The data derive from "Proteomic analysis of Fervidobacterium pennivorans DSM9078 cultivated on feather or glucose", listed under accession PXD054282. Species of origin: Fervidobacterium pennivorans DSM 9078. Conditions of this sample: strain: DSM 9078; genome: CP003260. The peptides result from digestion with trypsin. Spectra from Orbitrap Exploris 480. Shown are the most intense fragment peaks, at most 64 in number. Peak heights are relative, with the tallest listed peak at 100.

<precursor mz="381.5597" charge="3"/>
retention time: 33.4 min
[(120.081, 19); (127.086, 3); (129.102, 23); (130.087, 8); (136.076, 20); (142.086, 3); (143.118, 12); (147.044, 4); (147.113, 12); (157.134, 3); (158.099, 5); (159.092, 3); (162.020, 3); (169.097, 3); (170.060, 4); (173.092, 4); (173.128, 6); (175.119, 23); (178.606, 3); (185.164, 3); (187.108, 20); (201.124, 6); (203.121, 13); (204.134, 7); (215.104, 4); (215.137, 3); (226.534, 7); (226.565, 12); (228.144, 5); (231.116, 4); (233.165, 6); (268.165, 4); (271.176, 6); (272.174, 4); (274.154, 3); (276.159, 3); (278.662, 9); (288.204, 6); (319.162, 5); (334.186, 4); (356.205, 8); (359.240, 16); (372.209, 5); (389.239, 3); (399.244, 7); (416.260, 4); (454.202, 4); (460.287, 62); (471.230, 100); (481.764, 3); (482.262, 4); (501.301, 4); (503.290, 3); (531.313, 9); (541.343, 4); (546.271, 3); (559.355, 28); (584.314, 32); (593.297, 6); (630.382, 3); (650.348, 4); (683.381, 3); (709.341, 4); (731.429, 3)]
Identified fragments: y1 +R (175.119); y2 +I (288.204); y3 +A (359.240); y4 +T (460.287); y5 +V (559.355); b2 +RA (228.144); b3 +Q (356.205); b3++ (178.606); b4 +D (471.230); b5 +I (584.314); b6 +V (683.381); y2-NH3 (271.176); y5-H2O (541.343); b4-NH3 (454.202); TA internal (173.092); VT-CO internal (173.128); VT internal (201.124)
Likeliest peptide: RAQDIVTAIR (confident)
Chemical formula: C48H87N17O15; Theoretical neutral mass: 1141.6568 Da; Precursor error: +0.5 ppm; Bond coverage: 8 of 9; Protein match: Amidohydrolase, imidazolonepropionase (Ferpe_0662, H9UB97); Observed mass: 1141.657 Da